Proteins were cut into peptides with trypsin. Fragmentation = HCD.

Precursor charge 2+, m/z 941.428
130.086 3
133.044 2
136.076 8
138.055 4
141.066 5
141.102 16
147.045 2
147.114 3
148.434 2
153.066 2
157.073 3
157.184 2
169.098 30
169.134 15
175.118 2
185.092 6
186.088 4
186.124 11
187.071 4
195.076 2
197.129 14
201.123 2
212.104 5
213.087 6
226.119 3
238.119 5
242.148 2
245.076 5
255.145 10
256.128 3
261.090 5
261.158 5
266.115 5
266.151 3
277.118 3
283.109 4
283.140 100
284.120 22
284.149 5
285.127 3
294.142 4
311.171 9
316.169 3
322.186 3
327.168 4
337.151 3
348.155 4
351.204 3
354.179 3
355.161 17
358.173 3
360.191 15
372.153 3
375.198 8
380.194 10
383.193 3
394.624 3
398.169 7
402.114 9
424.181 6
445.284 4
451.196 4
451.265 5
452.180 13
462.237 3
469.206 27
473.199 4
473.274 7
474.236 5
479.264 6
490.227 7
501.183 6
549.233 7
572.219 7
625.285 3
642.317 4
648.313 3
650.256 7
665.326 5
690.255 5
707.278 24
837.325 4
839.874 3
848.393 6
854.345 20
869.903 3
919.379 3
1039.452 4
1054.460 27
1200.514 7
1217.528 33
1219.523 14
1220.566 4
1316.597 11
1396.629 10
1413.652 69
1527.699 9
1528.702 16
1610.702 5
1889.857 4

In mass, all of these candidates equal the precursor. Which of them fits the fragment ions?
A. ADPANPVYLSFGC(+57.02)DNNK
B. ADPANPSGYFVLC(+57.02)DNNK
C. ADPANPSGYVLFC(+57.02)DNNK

Candidate A: ADPANPVYLSFGC(+57.02)DNNK. b and y ions matched: 18 for A, 13 for B and 13 for C.

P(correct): 0.99
Peak assignments: 130.086 y1-NH3; 133.044 imm. C(cam); 136.076 imm. Y; 141.102 internal PA-CO; 147.114 y1; 169.098 internal PA; 169.134 internal PV-CO; 185.092 internal DP-CO; 186.088 internal AN; 187.071 b2; 197.129 internal PV; 201.123 internal LS; 212.104 internal NP; 213.087 internal DP; 256.128 a3; 261.158 y2; 266.115 b3-H2O; 283.140 internal PAN; 284.120 b3; 311.171 internal NPV; 327.168 a4; 337.151 b4-H2O; 355.161 b4; 358.173 y3-NH3; 360.191 internal PVY; 375.198 y3; 380.194 internal PANP; 398.169 internal DPAN; 451.196 b5-H2O; 452.180 b5-NH3; 469.206 b5; 473.199 y4-NH3; 473.274 internal PVYL; 474.236 internal NPVY; 479.264 internal PANPV; 490.227 y4; 549.233 b6-NH3; 650.256 y5; 665.326 b7; 690.255 y6-NH3; 707.278 y6; 837.325 y7-NH3; 839.874 y15-NH3++; 848.393 y15++; 854.345 y7; 1054.460 y9; 1200.514 y10-NH3; 1217.528 y10; 1316.597 y11; 1396.629 y12-NH3; 1413.652 y12; 1527.699 y13; 1528.702 y13 iso1